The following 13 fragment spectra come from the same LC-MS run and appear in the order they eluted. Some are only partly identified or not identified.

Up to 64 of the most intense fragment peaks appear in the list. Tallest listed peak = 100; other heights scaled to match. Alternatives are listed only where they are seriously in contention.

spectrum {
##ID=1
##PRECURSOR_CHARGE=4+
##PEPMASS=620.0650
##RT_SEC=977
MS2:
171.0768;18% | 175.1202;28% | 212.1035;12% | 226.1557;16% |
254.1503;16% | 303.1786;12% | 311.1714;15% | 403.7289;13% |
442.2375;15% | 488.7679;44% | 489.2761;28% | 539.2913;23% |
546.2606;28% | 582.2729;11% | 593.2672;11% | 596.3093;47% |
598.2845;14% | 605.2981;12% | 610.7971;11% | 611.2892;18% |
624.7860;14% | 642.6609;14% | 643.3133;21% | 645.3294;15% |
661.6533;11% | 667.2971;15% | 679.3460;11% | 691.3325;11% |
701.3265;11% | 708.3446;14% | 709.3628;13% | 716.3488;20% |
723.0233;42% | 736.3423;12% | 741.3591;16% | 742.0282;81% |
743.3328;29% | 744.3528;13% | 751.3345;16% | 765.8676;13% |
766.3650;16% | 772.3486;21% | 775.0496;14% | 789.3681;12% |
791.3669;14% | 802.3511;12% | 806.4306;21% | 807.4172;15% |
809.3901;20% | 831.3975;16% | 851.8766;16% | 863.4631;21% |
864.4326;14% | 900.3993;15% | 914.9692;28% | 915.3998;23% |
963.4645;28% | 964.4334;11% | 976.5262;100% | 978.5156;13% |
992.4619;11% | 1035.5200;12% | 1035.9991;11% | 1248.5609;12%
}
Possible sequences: {"GPVGPSGPP(+15.99)GKDGTSGHP(+15.99)GPIGPP(+15.99)GPR": 0.65}
Fragment ions:
mz,ion
175.1202,y(1)
442.2375,y(4)
539.2913,y(5)
596.3093,y(6)
403.7289,y(8)++
863.4631,y(9)
976.5262,y(10)
488.7679,y(10)++
708.3446,y(15)++
765.8676,y(16)++
963.4645,y(20)++
642.6609,y(20)+++
661.6533,y(21)+++
1035.5200,y(22)++
723.0233,y(23)+++
742.0282,y(24)+++
775.0496,y(25)+++
807.4172,y(26)+++
254.1503,b(3)
311.1714,b(4)
610.7971,b(14)++
679.3460,b(23)+++
744.3528,b(9)-H2O
226.1557,a(3)
171.0768,int P(+15.99)G
766.3650,y(16)++ 13C

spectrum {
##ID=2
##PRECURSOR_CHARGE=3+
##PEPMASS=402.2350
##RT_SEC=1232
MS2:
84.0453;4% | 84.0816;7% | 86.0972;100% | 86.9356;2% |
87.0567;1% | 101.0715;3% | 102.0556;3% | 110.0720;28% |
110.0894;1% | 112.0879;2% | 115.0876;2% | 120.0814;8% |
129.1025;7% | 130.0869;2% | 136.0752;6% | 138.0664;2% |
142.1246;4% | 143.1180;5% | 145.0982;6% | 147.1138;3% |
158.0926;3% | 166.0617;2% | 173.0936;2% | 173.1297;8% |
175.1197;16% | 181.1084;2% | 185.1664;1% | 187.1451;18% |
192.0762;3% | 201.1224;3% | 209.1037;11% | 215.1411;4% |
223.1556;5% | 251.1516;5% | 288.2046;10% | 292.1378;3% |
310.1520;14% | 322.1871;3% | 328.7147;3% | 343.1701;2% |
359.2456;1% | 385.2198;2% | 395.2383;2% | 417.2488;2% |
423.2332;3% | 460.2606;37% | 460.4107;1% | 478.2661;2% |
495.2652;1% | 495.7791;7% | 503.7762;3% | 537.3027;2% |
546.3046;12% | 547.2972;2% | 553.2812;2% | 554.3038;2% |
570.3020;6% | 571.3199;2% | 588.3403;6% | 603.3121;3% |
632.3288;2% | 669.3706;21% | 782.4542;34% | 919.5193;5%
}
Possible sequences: {"ITAHLVH(+15.99)ELR": 0.75}
Fragment ions:
mz,ion
175.1197,y(1)
288.2046,y(2)
417.2488,y(3)
570.3020,y(4)
669.3706,y(5)
782.4542,y(6)
919.5193,y(7)
460.2606,y(7)++
495.7791,y(8)++
546.3046,y(9)++
215.1411,b(2)
423.2332,b(4)
158.0926,y(1)-NH3
553.2812,y(4)-NH3
537.3027,y(9)-H2O++
187.1451,a(2)
145.0982,int TA-CO
173.0936,int TA
181.1084,int AH-CO
209.1037,int AH
223.1556,int HL-CO
251.1516,int HL
310.1520,int TAH
322.1871,int AHL
84.0453,immonium E-H2O
86.0972,immonium L/I
102.0556,immonium E
110.0720,immonium H
112.0879,immonium R-NH3

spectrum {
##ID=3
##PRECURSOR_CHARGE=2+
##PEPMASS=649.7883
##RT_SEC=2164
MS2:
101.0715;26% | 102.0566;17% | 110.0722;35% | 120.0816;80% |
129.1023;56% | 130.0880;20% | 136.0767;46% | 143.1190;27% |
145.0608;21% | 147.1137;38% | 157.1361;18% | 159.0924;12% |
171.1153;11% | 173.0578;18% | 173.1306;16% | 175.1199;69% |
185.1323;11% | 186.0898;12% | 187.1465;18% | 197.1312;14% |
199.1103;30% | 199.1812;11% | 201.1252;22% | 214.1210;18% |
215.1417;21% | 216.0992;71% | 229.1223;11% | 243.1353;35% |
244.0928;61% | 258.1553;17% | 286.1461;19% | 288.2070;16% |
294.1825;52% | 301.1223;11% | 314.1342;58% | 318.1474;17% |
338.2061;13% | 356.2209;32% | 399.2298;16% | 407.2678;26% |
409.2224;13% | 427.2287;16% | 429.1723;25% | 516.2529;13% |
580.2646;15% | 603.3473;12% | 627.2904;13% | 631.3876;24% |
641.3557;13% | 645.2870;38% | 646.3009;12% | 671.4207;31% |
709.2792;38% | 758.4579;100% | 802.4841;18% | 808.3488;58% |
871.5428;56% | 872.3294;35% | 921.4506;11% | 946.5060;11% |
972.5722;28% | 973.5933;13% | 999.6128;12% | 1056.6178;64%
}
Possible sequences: {"(+27.99)-LGDLYEEEM(+15.99)R": 0.80}
Fragment ions:
mz,ion
175.1199,y(1)
709.2792,y(5)
872.3294,y(6)
199.1103,b(2)
314.1342,b(3)
258.1553,y(2)-CH4SO
645.2870,y(5)-CH4SO
808.3488,y(6)-CH4SO
171.1153,a(2)
136.0767,immonium Y

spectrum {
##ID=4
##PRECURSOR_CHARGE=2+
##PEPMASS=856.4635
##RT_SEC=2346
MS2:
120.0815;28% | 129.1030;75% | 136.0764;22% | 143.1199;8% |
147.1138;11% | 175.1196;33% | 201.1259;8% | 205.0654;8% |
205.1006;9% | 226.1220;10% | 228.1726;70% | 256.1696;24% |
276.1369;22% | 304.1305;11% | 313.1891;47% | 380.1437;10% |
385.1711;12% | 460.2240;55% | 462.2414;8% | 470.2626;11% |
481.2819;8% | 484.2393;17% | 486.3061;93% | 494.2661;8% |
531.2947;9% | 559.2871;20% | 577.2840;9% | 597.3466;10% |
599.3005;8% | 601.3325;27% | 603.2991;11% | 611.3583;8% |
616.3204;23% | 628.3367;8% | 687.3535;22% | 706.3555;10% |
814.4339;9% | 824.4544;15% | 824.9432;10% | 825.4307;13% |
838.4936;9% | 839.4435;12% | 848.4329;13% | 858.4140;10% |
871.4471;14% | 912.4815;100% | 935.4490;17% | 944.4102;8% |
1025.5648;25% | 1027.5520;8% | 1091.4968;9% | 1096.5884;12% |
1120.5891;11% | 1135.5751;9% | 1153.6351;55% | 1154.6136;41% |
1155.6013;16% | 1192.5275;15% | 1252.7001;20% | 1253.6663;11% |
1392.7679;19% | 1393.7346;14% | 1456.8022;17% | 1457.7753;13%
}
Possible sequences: {"(+57.02)-VVGM(+15.99)VGALPVDDPTLR": 0.75}
Fragment ions:
mz,ion
175.1196,y(1)
486.3061,y(4)
601.3325,y(5)
912.4815,y(8)
1025.5648,y(9)
1153.6351,y(11)
1252.7001,y(12)
256.1696,b(2)
313.1891,b(3)
460.2240,b(4)
559.2871,b(5)
616.3204,b(6)
687.3535,b(7)
129.1030,a(1)
228.1726,a(2)
531.2947,a(5)
205.0654,int GM(+15.99)

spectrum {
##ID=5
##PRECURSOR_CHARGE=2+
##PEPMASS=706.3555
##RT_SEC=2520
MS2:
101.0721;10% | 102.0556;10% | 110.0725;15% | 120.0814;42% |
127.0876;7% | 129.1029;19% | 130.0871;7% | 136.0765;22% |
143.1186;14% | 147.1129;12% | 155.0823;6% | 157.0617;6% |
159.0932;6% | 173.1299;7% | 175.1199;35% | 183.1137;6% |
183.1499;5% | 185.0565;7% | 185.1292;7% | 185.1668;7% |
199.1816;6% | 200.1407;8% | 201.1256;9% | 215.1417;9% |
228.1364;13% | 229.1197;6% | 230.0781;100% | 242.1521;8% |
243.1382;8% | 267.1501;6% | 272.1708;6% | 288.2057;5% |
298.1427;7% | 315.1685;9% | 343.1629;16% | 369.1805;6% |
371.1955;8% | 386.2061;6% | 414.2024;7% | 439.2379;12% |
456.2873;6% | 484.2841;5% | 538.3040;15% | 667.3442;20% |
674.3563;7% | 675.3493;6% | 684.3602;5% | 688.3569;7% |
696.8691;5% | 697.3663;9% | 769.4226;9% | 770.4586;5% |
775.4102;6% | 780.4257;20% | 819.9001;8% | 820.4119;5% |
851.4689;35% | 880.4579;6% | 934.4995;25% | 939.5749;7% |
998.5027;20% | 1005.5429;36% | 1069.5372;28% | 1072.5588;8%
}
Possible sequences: {"NN(+0.98)IAM(+15.99)ALEVTYR": 0.50, "N(+0.98)NIAM(+15.99)ALEVTYR": 0.45}
Positional isomers that this scan does not fully resolve.
Fragment ions for the leading candidate:
mz,ion
175.1199,y(1)
439.2379,y(3)
538.3040,y(4)
667.3442,y(5)
780.4257,y(6)
851.4689,y(7)
998.5027,y(8)
1069.5372,y(9)
230.0781,b(2)
343.1629,b(3)
414.2024,b(4)
934.4995,y(8)-CH4SO
1005.5429,y(9)-CH4SO
315.1685,a(3)
386.2061,a(4)
674.3563,prec-CH4SO++
173.1299,int VT-CO
183.1137,int VT-H2O
185.1292,int IA
201.1256,int VT
229.1197,int N(+0.98)I
102.0556,immonium E
136.0765,immonium Y

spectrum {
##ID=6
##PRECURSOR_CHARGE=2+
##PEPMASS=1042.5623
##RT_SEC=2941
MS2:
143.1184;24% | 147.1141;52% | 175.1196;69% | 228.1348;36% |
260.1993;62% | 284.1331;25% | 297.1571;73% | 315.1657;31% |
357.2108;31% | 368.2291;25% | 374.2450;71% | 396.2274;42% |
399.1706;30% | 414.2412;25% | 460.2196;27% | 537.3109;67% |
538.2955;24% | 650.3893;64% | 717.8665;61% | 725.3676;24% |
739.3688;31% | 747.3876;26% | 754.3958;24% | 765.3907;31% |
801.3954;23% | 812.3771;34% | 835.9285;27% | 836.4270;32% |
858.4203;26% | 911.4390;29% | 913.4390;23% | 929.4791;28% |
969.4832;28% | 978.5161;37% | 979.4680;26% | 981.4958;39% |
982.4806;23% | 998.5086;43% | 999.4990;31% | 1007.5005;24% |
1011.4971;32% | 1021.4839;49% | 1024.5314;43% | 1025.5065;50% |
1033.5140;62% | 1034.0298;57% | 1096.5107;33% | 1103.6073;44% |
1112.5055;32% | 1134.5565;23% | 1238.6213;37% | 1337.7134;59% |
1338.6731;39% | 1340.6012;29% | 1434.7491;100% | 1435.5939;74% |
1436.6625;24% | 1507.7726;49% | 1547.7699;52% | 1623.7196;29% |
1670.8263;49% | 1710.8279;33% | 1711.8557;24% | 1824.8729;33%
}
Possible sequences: {"AGVSVYGIVK(+14.02)DSEDIYNLK": 0.90}
Formula: C94H150N22O31 | Theoretical neutral mass: 2083.0837 Da
Fragment ions:
mz,ion
147.1141,y(1)
260.1993,y(2)
374.2450,y(3)
537.3109,y(4)
650.3893,y(5)
981.4958,y(8)
1096.5107,y(9)
1238.6213,y(10)
1337.7134,y(11)
1507.7726,y(13)
754.3958,y(13)++
835.9285,y(14)++
978.5161,y(17)++
228.1348,b(3)
315.1657,b(4)
414.2412,b(5)
1103.6073,b(11)
717.8665,b(14)++
1547.7699,b(15)
1710.8279,b(16)
1824.8729,b(17)
969.4832,b(18)++
357.2108,y(3)-NH3
998.5086,y(18)-NH3++
297.1571,b(4)-H2O
396.2274,b(5)-H2O
765.3907,b(15)-H2O++
1034.0298,prec-NH3++
836.4270,y(14)++ 13C

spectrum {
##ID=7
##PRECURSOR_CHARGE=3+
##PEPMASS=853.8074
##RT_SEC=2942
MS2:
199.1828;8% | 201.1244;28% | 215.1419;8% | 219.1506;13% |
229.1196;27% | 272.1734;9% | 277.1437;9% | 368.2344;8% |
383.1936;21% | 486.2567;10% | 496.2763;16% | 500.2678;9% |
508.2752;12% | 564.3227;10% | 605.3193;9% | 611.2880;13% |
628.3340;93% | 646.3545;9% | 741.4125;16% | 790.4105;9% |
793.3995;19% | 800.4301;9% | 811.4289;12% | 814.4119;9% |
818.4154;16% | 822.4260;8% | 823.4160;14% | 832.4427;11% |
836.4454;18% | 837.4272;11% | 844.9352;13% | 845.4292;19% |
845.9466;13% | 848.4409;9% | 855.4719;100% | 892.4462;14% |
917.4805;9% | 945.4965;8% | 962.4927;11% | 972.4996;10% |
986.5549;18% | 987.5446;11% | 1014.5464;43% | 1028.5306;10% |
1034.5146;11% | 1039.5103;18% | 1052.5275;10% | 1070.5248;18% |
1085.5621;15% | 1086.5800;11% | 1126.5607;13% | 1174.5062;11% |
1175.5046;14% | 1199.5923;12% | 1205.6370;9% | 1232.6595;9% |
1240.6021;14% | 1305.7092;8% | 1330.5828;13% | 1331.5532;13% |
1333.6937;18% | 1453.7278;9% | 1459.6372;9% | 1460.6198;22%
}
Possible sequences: {"VETGVLKP(+15.99)GMVVTFAPVNVT(+27.99)TEVK": 0.20, "VETGVLKPGM(+15.99)VVTFAPVNVTTEVK(+27.99)": 0.10, "VETGVLKPGM(+15.99)VVTFAPVNVT(+27.99)TEVK": 0.05, "VETGVLKPGM(+15.99)VVTFAPVNVTT(+27.99)EVK": 0.05}
Positional isomers that this scan does not fully resolve.
Fragment ions for the leading candidate:
mz,ion
605.3193,y(5)
818.4154,y(7)
917.4805,y(8)
1014.5464,y(9)
1085.5621,y(10)
1232.6595,y(11)
1333.6937,y(12)
229.1196,b(2)
486.2567,b(5)
1028.5306,b(10)
800.4301,y(7)-H2O
823.4160,y(15)-NH3++
972.4996,y(18)-NH3++
201.1244,a(2)

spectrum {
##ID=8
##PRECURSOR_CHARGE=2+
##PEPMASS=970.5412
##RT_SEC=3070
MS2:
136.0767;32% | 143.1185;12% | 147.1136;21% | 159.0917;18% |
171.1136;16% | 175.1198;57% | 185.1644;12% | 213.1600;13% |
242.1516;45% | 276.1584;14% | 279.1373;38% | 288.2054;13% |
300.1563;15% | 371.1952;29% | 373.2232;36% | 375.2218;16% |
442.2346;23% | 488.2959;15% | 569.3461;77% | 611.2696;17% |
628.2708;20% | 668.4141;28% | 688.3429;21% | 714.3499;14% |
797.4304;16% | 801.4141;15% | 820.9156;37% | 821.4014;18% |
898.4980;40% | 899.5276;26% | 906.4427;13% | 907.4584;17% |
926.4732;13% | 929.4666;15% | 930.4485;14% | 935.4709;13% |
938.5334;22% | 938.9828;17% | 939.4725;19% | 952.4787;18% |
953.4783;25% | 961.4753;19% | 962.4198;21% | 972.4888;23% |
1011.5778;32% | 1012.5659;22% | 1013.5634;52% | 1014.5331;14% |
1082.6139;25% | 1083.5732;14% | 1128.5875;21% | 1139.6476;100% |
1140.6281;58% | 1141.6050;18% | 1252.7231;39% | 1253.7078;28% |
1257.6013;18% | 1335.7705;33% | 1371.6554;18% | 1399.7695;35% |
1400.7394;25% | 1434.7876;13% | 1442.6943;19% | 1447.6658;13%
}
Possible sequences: {"LQQ(+0.98)AVM(+15.99)LGALTEVPVPTR": 0.95}
Formula: C85H146N22O27S | Theoretical neutral mass: 1939.0448 Da
Fragment ions:
mz,ion
175.1198,y(1)
373.2232,y(3)
569.3461,y(5)
668.4141,y(6)
898.4980,y(8)
1011.5778,y(9)
1082.6139,y(10)
1139.6476,y(11)
1252.7231,y(12)
1399.7695,y(13)
242.1516,b(2)
371.1952,b(3)
442.2346,b(4)
688.3429,b(6)
801.4141,b(7)
929.4666,b(9)
1335.7705,y(13)-CH4SO
938.5334,prec-CH4SO++
300.1563,int Q(+0.98)AV

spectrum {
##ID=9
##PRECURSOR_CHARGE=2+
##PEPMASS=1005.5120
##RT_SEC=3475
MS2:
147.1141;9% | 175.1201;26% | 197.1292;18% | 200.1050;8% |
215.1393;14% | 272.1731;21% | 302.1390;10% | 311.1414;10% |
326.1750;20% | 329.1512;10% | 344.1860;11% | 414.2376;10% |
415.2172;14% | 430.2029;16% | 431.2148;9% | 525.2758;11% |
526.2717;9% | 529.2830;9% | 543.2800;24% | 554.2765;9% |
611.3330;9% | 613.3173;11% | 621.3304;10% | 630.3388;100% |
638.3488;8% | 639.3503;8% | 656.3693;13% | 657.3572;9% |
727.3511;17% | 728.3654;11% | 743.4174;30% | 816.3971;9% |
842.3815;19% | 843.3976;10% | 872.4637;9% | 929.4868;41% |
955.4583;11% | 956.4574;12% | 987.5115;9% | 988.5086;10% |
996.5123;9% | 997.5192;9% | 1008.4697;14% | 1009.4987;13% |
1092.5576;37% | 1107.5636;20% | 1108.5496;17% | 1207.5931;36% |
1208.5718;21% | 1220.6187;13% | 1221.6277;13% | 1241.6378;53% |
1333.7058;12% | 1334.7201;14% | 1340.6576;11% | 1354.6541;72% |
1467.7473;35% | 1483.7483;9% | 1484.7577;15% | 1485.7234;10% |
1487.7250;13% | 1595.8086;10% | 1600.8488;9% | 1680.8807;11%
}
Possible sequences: {"LTQ(+0.98)AQIFDYGEIPNFPR": 0.99}
Formula: C93H136N22O28 | Theoretical neutral mass: 2008.9894 Da
Fragment ions:
mz,ion
175.1201,y(1)
272.1731,y(2)
630.3388,y(5)
743.4174,y(6)
872.4637,y(7)
929.4868,y(8)
1092.5576,y(9)
1207.5931,y(10)
1354.6541,y(11)
1467.7473,y(12)
1595.8086,y(13)
215.1393,b(2)
344.1860,b(3)
415.2172,b(4)
543.2800,b(5)
656.3693,b(6)
613.3173,y(5)-NH3
197.1292,b(2)-H2O
326.1750,b(3)-H2O
525.2758,b(5)-H2O
638.3488,b(6)-H2O
639.3503,b(6)-NH3
996.5123,prec-H2O++
200.1050,int AQ
302.1390,int TQ(+0.98)A

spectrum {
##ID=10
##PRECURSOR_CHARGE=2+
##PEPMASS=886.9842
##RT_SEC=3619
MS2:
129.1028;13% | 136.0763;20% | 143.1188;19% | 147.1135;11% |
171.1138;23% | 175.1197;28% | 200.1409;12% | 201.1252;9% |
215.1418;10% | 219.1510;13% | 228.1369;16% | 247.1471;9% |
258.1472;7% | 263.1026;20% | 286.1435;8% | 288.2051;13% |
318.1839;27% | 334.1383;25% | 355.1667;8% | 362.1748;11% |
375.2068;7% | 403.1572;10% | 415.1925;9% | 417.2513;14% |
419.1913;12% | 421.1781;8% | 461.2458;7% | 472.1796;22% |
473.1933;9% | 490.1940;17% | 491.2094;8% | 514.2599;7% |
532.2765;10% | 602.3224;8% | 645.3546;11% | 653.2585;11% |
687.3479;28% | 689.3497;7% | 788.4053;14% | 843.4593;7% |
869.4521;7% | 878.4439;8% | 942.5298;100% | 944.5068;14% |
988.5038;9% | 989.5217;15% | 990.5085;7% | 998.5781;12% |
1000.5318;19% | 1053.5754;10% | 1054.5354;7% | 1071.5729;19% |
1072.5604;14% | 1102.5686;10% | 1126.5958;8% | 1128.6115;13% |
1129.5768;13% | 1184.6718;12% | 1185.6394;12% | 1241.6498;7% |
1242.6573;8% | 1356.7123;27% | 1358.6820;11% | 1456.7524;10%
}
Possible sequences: unassigned

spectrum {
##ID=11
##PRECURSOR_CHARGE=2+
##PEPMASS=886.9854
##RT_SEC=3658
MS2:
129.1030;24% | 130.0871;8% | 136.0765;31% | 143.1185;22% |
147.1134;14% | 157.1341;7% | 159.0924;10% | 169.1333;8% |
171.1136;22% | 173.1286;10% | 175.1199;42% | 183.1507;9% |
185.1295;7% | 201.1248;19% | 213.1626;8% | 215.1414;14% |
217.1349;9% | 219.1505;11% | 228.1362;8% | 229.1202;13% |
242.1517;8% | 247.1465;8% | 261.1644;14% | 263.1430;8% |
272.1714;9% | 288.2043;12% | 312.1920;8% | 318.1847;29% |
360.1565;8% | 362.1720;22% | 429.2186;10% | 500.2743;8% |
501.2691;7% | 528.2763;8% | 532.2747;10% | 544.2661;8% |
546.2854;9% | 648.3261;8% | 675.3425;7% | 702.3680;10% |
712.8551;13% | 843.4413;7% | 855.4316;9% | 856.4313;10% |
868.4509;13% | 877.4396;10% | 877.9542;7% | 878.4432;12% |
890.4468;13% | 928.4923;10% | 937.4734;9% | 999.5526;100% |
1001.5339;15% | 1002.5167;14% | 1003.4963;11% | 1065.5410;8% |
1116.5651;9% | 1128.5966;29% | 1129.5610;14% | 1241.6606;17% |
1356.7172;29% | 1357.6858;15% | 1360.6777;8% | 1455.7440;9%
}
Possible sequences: {"AVFVDLEPTVIDE(+57.02)IR": 0.40, "AVFVDLEPTVID(+57.02)EIR": 0.25}
Positional isomers that this scan does not fully resolve.
Fragment ions for the leading candidate:
mz,ion
175.1199,y(1)
288.2043,y(2)
702.3680,y(5)
999.5526,y(8)
500.2743,y(8)++
1128.5966,y(9)
1241.6606,y(10)
1356.7172,y(11)
1455.7440,y(12)
171.1136,b(2)
318.1847,b(3)
532.2747,b(5)
143.1185,a(2)
877.9542,prec-H2O++
362.1720,int FVD

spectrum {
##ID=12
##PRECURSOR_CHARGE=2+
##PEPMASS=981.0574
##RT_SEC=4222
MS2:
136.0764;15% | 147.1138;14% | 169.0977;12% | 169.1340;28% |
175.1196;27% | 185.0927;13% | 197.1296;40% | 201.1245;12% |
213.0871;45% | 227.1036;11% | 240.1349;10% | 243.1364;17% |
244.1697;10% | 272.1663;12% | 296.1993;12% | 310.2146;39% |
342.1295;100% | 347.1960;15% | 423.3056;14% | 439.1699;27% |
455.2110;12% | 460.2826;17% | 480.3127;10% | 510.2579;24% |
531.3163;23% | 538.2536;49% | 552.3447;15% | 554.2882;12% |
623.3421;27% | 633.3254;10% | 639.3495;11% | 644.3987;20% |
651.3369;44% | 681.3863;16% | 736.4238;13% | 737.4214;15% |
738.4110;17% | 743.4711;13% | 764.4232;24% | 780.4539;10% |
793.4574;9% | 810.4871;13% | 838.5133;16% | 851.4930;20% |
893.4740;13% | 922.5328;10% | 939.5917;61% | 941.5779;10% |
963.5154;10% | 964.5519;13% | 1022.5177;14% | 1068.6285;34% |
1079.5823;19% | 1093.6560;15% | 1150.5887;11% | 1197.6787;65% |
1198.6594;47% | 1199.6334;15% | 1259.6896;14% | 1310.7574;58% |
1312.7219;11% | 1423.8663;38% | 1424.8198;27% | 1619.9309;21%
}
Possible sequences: {"PDEPVLLEEPVVLALAEK": 0.99}
Formula: C90H149N19O29 | Theoretical neutral mass: 1960.0769 Da
Fragment ions:
mz,ion
147.1138,y(1)
347.1960,y(3)
460.2826,y(4)
531.3163,y(5)
644.3987,y(6)
743.4711,y(7)
939.5917,y(9)
1068.6285,y(10)
1197.6787,y(11)
1310.7574,y(12)
1423.8663,y(13)
1619.9309,y(15)
810.4871,y(15)++
213.0871,b(2)
342.1295,b(3)
538.2536,b(5)
651.3369,b(6)
764.4232,b(7)
893.4740,b(8)
1022.5177,b(9)
633.3254,b(6)-H2O
185.0927,a(2)
510.2579,a(5)
623.3421,a(6)
736.4238,a(7)
169.1340,int PV-CO
197.1296,int PV
227.1036,int EP
243.1364,int LE
296.1993,int PVV
310.2146,int PVL
552.3447,int PVLLE
681.3863,int PVLLEE

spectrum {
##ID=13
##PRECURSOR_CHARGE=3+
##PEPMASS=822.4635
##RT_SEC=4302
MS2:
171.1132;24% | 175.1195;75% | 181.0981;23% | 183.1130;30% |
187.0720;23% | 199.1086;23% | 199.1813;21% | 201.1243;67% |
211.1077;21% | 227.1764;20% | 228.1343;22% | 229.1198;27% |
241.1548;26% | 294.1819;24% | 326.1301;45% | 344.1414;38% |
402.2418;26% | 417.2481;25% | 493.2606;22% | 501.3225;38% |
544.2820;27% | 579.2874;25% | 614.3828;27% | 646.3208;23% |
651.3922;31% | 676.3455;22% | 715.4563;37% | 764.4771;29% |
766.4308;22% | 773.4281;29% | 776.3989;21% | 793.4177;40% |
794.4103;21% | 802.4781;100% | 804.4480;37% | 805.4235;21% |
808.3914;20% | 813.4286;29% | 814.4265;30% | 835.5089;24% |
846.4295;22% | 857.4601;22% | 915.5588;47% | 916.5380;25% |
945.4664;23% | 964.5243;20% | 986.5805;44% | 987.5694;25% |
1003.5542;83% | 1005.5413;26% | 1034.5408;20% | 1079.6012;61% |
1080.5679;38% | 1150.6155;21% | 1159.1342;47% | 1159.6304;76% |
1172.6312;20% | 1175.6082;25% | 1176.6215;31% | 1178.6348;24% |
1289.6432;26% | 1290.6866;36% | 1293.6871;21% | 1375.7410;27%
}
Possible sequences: {"K(+100.02)PLVIIAEDVDGEALSTLVLNR": 0.80}
Fragment ions:
mz,ion
175.1195,y(1)
402.2418,y(3)
501.3225,y(4)
715.4563,y(6)
802.4781,y(7)
915.5588,y(8)
986.5805,y(9)
964.5243,y(18)++
764.4771,b(6)
1079.6012,b(9)
1293.6871,b(11)
1005.5413,y(19)-NH3++
1080.5679,b(20)-NH3++
201.1243,a(1)

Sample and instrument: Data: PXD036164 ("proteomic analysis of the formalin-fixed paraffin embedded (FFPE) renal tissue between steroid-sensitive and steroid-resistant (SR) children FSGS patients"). The sample is from Homo sapiens. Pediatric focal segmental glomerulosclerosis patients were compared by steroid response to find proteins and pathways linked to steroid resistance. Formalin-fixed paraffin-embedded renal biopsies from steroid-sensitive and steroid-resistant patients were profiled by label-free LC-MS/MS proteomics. Experimental condition: material: kidney biopsy, formalin-fixed paraffin-embedded; clinical group: focal segmental glomerulosclerosis (children). Proteins were digested with trypsin. Recorded with HCD fragmentation (instrument: Q Exactive HF).